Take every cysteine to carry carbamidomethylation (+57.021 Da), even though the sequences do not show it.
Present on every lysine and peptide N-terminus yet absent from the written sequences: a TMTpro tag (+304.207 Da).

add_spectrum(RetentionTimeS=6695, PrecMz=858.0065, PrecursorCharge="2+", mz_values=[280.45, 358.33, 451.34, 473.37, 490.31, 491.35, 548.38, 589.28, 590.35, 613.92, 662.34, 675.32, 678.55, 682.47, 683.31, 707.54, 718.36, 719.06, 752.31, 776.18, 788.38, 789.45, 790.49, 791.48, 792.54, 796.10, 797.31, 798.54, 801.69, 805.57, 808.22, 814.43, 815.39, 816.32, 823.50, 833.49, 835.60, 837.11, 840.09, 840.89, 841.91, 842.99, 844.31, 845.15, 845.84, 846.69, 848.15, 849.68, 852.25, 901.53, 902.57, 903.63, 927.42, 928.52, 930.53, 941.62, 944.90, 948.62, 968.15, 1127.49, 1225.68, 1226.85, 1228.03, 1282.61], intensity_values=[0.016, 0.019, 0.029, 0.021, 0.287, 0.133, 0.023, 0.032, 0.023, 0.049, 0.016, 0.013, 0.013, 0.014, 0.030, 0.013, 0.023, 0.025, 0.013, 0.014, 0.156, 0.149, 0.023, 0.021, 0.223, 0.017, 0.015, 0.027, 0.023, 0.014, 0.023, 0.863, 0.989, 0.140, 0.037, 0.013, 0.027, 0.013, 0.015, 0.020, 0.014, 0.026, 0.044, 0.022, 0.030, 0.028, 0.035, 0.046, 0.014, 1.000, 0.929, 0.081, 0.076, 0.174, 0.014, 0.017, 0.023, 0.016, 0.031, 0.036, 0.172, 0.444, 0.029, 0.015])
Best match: EQLIIPQVPLFN
Chance of being right: 99%
Mods: only the fixed ones; Calculated monoisotopic mass: 1713.9990 Da; Mass error: -0.3 ppm; Bond coverage: 4 of 11; Protein match: Ubiquitin carboxyl-terminal hydrolase 39 (USP39, Q53GS9); Neutral mass: 1713.998 Da; Specificity: one end was not made by the enzyme
Assignments:
- 901.53: b5
- 814.43: y7
- 490.31: y4
- 1225.68: b8
- 788.38: b4
- 927.42: y8
- 589.28: y5

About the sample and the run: Sample from Homo sapiens. Experimental condition: material: cultured cells; health: pancreatic ductal adenocarcinoma (KRAS mutant); extract: total peptides (global proteome); multiplexed conditions: SCH772984 1 uM vs vehicle (DMSO), 1 h and 24 h; fraction: 15. Digest: trypsin. Fragmentation: CID; instrument: Orbitrap Fusion Lumos. Expect fragment mass errors of up to 0.5 m/z.